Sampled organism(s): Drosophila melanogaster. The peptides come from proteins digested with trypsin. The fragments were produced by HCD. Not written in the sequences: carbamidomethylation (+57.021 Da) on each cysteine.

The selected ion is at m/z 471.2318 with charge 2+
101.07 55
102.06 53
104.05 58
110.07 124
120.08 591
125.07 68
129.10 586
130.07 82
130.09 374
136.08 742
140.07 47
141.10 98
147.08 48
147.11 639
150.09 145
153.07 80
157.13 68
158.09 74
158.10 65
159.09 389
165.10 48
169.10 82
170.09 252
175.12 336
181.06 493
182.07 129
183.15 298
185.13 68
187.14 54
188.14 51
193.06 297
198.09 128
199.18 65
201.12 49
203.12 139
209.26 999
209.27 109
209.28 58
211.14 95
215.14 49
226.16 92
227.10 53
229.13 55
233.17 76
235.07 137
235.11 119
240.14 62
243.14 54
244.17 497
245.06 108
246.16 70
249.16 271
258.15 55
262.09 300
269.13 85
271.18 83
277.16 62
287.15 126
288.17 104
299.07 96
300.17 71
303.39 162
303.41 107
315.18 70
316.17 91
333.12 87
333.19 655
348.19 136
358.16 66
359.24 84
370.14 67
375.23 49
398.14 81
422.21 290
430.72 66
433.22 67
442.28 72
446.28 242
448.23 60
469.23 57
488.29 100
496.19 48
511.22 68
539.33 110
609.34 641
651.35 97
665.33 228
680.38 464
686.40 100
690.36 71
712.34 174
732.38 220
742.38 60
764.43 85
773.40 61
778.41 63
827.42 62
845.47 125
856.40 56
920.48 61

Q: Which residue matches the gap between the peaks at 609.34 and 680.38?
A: The separation is 71.04, consistent with alanine (A) at residue mass 71.04.

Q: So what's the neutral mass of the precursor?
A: The m/z less the proton mass (1.00728), all multiplied by 2, is 940.449 Da.

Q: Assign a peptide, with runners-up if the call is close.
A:
#1 NM(ox)AYLWK	confident

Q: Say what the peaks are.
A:
147.11 → y1
333.19 → y2
446.28 → y3
609.34 → y4
680.38 → y5
262.09 → b2
333.12 → b3
496.19 → b4
129.10 → y1-18
130.09 → y1-17
315.18 → y2-18
316.17 → y2-17
198.09 → b2-64
245.06 → b2-17
269.13 → b3-64
348.19 → int AYL
104.05 → immonium M
136.08 → immonium Y
159.09 → immonium W